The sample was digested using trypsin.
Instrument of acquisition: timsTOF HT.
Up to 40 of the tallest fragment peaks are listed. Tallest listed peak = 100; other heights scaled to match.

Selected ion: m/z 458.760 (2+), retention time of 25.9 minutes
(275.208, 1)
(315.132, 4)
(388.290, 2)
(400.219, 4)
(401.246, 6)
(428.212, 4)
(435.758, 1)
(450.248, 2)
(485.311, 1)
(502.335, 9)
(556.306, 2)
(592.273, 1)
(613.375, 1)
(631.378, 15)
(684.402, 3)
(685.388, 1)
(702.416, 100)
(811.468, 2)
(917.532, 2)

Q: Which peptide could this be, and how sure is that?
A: DVAENLKK (confident, 99%)

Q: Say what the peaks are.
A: 275.208 is y_2, 388.290 is y_3, 502.335 is y_4, 631.378 is y_5, 702.416 is y_6, 401.246 is y_7(2+), 485.311 is y_4-NH3, 684.402 is y_6-H2O, 685.388 is y_6-NH3, 450.248 is prec-NH3(2+), 315.132 is int(AEN), 428.212 is int(AENL)

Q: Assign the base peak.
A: mz=702.416; ion=y_6; description=the last 6 residues (AENLKK), charge 1+

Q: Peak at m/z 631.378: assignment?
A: The peak at m/z 631.378 is y_5: the last 5 residues (ENLKK), charge 1+.

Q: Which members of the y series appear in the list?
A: y2, y3, y4, y5, y6 and y7.